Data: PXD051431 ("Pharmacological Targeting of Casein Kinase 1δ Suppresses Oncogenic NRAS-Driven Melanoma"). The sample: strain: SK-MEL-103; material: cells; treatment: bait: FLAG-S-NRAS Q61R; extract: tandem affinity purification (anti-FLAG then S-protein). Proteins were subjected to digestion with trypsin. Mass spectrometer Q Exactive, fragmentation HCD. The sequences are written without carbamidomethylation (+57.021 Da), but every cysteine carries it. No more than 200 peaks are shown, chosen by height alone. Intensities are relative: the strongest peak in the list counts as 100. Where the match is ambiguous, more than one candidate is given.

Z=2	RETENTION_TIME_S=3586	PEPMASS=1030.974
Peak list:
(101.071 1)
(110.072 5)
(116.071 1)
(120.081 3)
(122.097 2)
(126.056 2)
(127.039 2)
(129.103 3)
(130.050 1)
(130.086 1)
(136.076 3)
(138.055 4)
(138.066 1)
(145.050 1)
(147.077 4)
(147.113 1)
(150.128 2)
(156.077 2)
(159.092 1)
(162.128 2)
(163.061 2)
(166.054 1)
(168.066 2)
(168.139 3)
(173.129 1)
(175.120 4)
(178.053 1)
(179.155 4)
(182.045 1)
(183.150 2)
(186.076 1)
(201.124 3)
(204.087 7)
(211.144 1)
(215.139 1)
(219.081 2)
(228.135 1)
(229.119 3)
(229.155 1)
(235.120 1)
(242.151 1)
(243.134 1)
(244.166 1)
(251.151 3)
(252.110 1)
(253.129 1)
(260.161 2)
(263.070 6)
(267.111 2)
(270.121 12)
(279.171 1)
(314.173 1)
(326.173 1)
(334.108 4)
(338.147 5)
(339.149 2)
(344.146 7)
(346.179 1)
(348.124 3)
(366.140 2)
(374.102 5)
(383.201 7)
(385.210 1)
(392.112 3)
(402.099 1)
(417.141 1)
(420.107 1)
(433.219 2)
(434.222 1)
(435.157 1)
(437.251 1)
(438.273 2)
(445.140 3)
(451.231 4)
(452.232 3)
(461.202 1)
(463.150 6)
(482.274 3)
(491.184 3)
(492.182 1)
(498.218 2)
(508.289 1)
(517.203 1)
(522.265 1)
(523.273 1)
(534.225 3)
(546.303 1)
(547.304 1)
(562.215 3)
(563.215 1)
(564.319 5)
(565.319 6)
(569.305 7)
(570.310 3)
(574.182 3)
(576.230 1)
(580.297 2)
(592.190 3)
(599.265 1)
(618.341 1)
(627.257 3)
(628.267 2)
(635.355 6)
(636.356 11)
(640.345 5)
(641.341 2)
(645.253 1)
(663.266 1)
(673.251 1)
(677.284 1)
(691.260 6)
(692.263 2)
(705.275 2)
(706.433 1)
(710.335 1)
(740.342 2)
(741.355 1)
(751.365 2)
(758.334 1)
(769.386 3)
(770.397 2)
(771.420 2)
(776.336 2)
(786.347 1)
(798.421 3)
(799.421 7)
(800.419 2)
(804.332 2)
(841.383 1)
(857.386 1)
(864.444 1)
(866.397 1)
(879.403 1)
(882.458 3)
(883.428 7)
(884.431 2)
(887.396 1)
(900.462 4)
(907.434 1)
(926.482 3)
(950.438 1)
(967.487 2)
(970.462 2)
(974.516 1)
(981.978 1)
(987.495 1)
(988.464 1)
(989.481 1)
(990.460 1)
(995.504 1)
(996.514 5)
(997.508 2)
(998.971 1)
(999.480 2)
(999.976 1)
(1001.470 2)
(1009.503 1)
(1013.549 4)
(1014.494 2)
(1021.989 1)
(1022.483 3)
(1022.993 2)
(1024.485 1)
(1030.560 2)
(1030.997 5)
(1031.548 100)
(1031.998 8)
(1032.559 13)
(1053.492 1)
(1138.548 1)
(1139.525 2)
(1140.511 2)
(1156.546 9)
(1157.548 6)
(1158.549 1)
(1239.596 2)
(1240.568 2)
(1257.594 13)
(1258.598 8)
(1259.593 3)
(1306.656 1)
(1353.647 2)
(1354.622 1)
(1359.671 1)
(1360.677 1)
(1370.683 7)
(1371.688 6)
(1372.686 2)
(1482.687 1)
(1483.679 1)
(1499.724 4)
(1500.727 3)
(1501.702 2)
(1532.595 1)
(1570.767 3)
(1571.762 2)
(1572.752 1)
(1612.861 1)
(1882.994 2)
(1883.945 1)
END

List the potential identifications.
VEDM[Oxidation]AELTCLNEASVLHN
Confidence in the match: 99%

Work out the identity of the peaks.
270.121 (y2 +HN); 383.201 (y3 +L); 482.274 (y4 +V); 569.305 (y5 +S); 640.345 (y6 +A); 769.386 (y7 +E); 883.428 (y8 +N); 996.514 (y9 +L); 1156.546 (y10 +C); 1257.594 (y11 +T); 1370.683 (y12 +L); 1499.724 (y13 +E); 1570.767 (y14 +A); 229.119 (b2 +VE); 344.146 (b3 +D); 491.184 (b4 +M[Oxidation]); 562.215 (b5 +A); 691.260 (b6 +E); 252.110 (y2-H2O); 751.365 (y7-H2O); 866.397 (y8-NH3); 1138.548 (y10-H2O); 1139.525 (y10-NH3); 1239.596 (y11-H2O); 1240.568 (y11-NH3); 1353.647 (y12-NH3); 1482.687 (y13-NH3); 741.355 (y13-H2O++); 498.218 (b5-CH4SO); 673.251 (b6-H2O); 786.347 (b7-H2O); 887.396 (b8-H2O); 201.124 (a2); 534.225 (a5); 663.266 (a6); 998.971 (parent-CH4SO++); 314.173 (internal-AEL); 334.108 (internal-DM[Oxidation]A); 348.124 (internal-M[Oxidation]AE); 374.102 (internal-EDM[Oxidation]-H2O); 392.112 (internal-EDM[Oxidation]); 437.251 (internal-SVLH); 463.150 (internal-EDM[Oxidation]A); 110.072 (imm. H); 563.215 (b5 iso1); 570.310 (y5 iso1); 692.263 (b6 iso1); 884.431 (y8 iso1); 999.480 (parent-CH4SO++ iso1); 999.976 (parent-CH4SO++ iso2); 1157.548 (y10 iso1); 1158.549 (y10 iso2); 1258.598 (y11 iso1); 1259.593 (y11 iso2); 1371.688 (y12 iso1); 1372.686 (y12 iso2); 1483.679 (y13-NH3 iso1); 1500.727 (y13 iso1); 1571.762 (y14 iso1); 1572.752 (y14 iso2)